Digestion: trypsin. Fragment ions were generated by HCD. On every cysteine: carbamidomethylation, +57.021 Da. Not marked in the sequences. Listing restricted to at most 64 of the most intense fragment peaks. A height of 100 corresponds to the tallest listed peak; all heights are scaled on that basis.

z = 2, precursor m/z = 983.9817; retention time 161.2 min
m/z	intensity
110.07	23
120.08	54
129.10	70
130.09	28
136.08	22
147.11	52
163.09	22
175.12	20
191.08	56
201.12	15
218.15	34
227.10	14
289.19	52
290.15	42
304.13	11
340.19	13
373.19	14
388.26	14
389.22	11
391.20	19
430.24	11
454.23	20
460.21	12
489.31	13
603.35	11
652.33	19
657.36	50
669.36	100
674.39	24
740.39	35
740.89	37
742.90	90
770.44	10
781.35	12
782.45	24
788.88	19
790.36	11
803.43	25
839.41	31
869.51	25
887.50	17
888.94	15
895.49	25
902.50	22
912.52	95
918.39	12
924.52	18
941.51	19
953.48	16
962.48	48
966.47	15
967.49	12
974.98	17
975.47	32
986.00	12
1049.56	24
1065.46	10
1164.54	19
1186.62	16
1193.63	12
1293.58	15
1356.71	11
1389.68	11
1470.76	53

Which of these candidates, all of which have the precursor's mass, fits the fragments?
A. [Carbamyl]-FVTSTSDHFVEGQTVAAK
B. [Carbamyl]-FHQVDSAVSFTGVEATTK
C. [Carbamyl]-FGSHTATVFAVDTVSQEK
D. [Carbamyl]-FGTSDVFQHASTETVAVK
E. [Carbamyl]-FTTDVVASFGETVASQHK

Answer: A
Match counts for b and y ions: 22 for A, 4 for B, 3 for C, 3 for D and 4 for E.

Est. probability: 99%
Fragment assignments:
y_1	147.11
y_2	218.15
y_3	289.19
y_4	388.26
y_5	489.31
y_7	674.39
y_8	803.43
y_9	902.50
y_10	1049.56
y_11	1186.62
y_15++	788.88
y_16++	839.41
y_17++	888.94
b_1	191.08
b_2	290.15
b_3	391.20
b_7	781.35
b_8	918.39
b_9	1065.46
b_10	1164.54
b_11	1293.58
b_14++	790.36
y_1-H2O	129.10
y_1-NH3	130.09
y_2-NH3	201.12
y_7-NH3	657.36
b_3-H2O	373.19
b_4-H2O	460.21
a_1	163.09
precursor-H2O++	974.98
precursor-NH3++	975.47
imm(H)	110.07
imm(F)	120.08